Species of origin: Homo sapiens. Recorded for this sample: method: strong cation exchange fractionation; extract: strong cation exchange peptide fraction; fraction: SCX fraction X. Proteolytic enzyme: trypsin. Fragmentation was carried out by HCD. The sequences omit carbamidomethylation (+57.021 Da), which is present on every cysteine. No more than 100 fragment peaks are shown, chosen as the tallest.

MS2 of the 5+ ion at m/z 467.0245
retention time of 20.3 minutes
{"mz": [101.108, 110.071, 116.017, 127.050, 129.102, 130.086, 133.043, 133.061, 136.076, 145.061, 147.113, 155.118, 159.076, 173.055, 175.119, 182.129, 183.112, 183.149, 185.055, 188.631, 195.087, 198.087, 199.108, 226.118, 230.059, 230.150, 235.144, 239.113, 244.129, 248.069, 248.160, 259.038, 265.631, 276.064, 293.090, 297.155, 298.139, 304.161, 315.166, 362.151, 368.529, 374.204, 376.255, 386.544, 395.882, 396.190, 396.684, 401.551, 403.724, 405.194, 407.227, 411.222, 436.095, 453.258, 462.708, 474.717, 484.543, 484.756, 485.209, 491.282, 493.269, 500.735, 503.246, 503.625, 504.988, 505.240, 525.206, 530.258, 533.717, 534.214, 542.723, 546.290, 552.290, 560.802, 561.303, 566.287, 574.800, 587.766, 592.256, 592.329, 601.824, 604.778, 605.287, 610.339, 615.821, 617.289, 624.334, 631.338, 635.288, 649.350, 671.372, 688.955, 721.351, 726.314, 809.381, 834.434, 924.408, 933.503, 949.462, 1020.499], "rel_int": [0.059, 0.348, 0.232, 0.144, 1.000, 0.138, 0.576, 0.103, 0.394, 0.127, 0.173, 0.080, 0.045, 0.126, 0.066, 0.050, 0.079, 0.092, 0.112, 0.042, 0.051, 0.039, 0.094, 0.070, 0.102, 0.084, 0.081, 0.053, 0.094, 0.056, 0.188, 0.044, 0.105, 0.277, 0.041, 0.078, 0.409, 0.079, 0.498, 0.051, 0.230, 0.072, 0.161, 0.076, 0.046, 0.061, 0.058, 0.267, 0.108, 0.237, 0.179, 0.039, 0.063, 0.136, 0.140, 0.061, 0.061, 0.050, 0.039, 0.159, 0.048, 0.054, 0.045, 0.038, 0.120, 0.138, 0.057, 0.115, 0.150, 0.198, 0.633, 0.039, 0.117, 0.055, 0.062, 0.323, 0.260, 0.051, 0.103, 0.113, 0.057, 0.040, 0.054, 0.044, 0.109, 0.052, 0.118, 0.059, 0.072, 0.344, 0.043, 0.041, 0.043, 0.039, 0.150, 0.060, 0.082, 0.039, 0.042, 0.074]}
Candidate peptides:
1) KADLKDKGEYVCDCGTDKTK (firm, 99%)
Modified residues: only the fixed ones
Chemical formula: C96H159N27O36S2
Matched intensity: 62%
Protein match: Titin (TTN, Q8WZ42)
Protein positions: 12649-12668
Protein's organism: Homo sapiens
Measured neutral mass: 2330.086 Da
Fragment assignments: {"a1": 101.108, "y1-H2O": 129.102, "y1-NH3": 130.086, "imm C(cam)": 133.043, "imm Y": 136.076, "y1": 147.113, "internal GT": 159.076, "b2-H2O": 182.129, "b2-NH3": 183.112, "y3²⁺": 188.631, "y2-H2O": 230.150, "internal KD": 244.129, "internal CD-CO": 248.069, "y2": 248.160, "internal CD": 276.064, "b3-H2O": 297.155, "b3-NH3": 298.139, "b3": 315.166, "y9³⁺": 362.151, "y3": 376.255, "y7-H2O²⁺": 396.190, "y7-NH3²⁺": 396.684, "y7²⁺": 405.194, "b4-NH3": 411.222, "internal CDC": 436.095, "y8²⁺": 462.708, "b9-NH3²⁺": 484.756, "y4": 491.282, "b9²⁺": 493.269, "y9-H2O²⁺": 533.717, "y9-NH3²⁺": 534.214, "y9²⁺": 542.723, "b10-NH3²⁺": 566.287, "b10²⁺": 574.800, "y10²⁺": 592.256, "y5": 592.329, "b11-NH3²⁺": 615.821, "b11²⁺": 624.334, "y6-H2O": 631.338, "y16³⁺": 635.288, "y6": 649.350, "b6": 671.372, "y7": 809.381, "y8": 924.408}